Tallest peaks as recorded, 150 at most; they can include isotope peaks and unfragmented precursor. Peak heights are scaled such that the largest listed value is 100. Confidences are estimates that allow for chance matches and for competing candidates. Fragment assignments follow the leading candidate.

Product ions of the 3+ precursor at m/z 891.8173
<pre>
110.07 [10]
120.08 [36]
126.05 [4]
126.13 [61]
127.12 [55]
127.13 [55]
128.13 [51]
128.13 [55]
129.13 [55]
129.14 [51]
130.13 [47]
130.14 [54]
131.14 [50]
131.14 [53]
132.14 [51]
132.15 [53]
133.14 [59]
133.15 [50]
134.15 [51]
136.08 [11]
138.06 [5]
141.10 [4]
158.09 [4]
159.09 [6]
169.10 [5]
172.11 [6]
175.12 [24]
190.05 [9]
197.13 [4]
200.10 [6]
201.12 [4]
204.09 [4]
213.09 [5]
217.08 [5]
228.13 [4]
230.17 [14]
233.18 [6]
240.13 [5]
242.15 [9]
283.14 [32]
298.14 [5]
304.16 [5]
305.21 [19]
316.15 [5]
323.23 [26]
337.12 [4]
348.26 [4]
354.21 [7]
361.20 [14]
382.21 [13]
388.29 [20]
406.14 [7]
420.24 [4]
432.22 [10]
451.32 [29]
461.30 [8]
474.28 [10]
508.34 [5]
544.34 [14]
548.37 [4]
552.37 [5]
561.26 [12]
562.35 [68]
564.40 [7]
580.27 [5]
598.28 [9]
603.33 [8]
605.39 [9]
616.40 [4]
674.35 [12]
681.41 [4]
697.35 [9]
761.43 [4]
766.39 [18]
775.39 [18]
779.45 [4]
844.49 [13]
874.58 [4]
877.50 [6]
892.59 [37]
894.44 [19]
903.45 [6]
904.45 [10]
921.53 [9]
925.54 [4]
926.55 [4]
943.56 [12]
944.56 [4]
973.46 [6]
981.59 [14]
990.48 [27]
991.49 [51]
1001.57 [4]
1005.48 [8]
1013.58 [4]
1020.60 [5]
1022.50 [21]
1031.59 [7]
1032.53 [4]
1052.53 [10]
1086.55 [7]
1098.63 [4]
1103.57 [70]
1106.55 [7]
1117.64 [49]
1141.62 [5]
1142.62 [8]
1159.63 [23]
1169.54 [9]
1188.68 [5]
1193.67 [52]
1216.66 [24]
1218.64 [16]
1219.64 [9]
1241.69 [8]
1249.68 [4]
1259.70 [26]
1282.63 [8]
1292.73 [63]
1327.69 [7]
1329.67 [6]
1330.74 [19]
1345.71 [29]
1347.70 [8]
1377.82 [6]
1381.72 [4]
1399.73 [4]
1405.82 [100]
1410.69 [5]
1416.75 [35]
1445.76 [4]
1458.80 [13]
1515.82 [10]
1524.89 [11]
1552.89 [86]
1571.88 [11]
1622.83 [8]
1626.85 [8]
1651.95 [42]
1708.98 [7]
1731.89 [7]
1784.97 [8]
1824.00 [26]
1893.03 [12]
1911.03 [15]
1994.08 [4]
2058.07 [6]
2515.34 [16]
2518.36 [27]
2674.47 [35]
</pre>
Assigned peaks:
y1: 175.12
y2: 304.16
y3: 432.22
y4: 561.26
y5: 674.35
y6: 775.39
y7: 903.45
y8: 990.48
y9: 1103.57
y10: 1216.66
b2: 562.35
b5: 844.49
b6: 943.56
b8: 1159.63
y1-NH3: 158.09
y8-NH3: 973.46
y11-NH3: 1327.69
y14-NH3: 1626.85
b2-H2O: 544.34
b6-H2O: 925.54
b8-H2O: 1141.62
internal PGQ: 283.14
internal VSE-H2O: 298.14
internal VSE: 316.15
internal PGQV: 382.21
internal PGQVSE: 598.28
intact tag: 305.21
reporter: 126.13
reporter: 127.12
reporter: 127.13
reporter: 128.13
reporter: 128.13
reporter: 129.13
reporter: 129.14
reporter: 130.13
reporter: 130.14
reporter: 131.14
reporter: 131.14
reporter: 132.14
reporter: 132.15
reporter: 133.14
reporter: 133.15
reporter: 134.15
b6-H2O isotope: 926.55
b6 isotope: 944.56
Proposed sequence: EK(tmtpro)PGQVSEVAQLISQTLEQER
Posterior probability: 99%
Elemental formula: C108[13C]7H194N30[15N]2O40
Theoretical neutral mass: 2672.4306 Da
Intensity explained: 48%
Cleavages seen: 14 of 20
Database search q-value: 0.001
Protein: Neurabin-1 (Ppp1r9a, O35867)
Position in protein: 592-612
Precursor neutral mass: 2672.430 Da

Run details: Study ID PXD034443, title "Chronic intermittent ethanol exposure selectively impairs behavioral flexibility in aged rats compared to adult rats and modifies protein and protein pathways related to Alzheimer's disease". Source species: Rattus norvegicus. Experimental condition: material: hippocampus; time: young adult (8 weeks old at start); tmt mix: ethanol gavage and water gavage rats; fraction: 22. Proteolysis: trypsin. Data were collected on Q Exactive HF.